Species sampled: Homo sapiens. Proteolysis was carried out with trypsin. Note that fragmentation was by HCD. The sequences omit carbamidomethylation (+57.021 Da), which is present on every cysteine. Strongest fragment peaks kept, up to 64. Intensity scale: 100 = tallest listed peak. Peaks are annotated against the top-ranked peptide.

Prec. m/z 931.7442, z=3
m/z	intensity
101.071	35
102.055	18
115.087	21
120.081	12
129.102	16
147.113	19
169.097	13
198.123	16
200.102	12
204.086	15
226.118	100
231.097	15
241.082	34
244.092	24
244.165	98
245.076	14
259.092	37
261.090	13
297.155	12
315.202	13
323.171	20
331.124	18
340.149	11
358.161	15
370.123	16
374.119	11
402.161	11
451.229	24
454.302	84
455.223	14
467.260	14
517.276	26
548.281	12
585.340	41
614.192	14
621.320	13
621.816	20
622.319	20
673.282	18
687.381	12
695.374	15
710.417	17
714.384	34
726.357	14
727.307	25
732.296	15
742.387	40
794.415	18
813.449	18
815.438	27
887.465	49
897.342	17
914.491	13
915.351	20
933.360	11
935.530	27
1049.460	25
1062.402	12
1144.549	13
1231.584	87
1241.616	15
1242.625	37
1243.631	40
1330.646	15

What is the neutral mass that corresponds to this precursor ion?
2792.211 Da, the result of (m/z minus 1.00728) times 3.

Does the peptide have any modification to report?
Nope.

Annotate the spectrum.
ion	m/z
y1	147.113
y2	244.165
y4	454.302
y5	585.340
y6	714.384
y7	813.449
y8	914.491
y10	1144.549
y11	1231.584
y12	1330.646
b2	259.092
b8	933.360
b9	1062.402
y1-18	129.102
b2-18	241.082
b3-18	370.123
b5-18	614.192
b8-18	915.351
a1	102.055
a2	231.097
internal SDQ	331.124
internal EED	374.119
internal ASDQ	402.161
immonium Q	101.071

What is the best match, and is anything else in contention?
{"EEEEDSTIEASDQVSDDTVEMPLPK": 0.99}